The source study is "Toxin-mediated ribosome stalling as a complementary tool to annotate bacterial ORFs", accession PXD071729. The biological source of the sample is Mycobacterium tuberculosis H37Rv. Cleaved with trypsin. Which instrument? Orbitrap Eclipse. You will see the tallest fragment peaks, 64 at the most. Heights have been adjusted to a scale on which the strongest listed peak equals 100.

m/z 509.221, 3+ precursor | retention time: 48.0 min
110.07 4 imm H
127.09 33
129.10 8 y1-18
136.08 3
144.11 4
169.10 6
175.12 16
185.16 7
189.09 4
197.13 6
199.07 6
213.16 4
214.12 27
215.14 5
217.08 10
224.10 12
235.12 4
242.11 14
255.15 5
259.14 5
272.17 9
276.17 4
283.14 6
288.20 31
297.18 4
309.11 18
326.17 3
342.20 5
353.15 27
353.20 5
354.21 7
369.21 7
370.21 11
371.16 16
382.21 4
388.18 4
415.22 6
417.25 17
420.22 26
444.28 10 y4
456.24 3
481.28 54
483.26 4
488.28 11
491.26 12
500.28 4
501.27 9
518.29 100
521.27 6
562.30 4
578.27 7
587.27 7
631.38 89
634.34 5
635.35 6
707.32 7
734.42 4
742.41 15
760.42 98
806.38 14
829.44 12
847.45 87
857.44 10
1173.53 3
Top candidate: MAM[Oxidation]M[Oxidation]FEDGHPLSK (confidence 45%) / M[Oxidation]AMM[Oxidation]FEDGHPLSK (confidence 10%)
These differ only in where the modification sits.